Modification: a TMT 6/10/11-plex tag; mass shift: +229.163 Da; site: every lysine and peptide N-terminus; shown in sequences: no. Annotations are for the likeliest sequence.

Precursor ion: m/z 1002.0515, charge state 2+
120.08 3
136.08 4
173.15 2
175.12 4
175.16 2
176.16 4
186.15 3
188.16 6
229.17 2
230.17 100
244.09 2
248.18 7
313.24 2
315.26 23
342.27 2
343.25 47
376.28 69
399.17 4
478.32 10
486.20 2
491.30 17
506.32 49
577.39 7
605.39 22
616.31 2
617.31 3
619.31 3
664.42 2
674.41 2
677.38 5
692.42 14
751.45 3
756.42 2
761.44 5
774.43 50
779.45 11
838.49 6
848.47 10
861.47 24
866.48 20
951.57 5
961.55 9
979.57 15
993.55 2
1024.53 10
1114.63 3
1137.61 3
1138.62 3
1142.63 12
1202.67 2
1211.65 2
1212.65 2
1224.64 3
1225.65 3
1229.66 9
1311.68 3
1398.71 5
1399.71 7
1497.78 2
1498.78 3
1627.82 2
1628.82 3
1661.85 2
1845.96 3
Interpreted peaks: 230.17 intact tag, 376.28 y1+, 774.43 y4+, 506.32 b2+, 343.25 b1+, 861.47 y5+, 315.26 a1+, 605.39 b3+, 866.48 b6+, 491.30 y2+, 979.57 b7+, 692.42 b4+, 1142.63 b8+, 779.45 b5+, 478.32 a2+, 848.47 b6-H2O+, 1024.53 y6+, 961.55 b7-H2O+, 1229.66 b9+, 577.39 a3+, 1399.71 y10+ isotope, 838.49 a6+, 761.44 b5-H2O+, 951.57 a7+, 677.38 y3+, 1398.71 y10+, 136.08 Imm-Y, 399.17 internal-PWD, 1114.63 a8+, 1628.82 b12+ isotope, 1225.65 y8+ isotope, 1138.62 y7+ isotope, 1311.68 y9+, 1224.64 y8+, 1498.78 y11+ isotope, 1137.61 y7+, 751.45 a5+, 674.41 b4-H2O+, 1212.65 b9-H2O+ isotope, 1497.78 y11+, 664.42 a4+, 1211.65 b9-H2O+, 1627.82 b12+, 486.20 internal-SPWD, 756.42 y4-H2O+
Likeliest peptide: LYVSSSLYSPWDK
Estimated probability: 0.99
Also possible: none close
Modified residues: only the fixed ones; Formula: C89[13C]8H145N17[15N]2O26; Calculated monoisotopic mass: 2002.0817 Da; Mass error: +3.4 ppm; Share of listed intensity explained: 92%; Backbone bonds with an ion: 12 of 12; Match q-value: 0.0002

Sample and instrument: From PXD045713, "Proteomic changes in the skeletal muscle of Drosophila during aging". Sample: Drosophila melanogaster. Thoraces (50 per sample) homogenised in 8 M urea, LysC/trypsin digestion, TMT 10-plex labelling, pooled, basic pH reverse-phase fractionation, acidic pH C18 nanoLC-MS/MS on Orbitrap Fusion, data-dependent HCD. Sample conditions: run type: fraction series; strain: w1118; material: thorax (skeletal muscle), male; mixed conditions: age 1 week and 8 weeks; fraction: 14. Protease: trypsin. The measurements used Orbitrap Fusion as the mass spectrometer and HCD for fragmentation.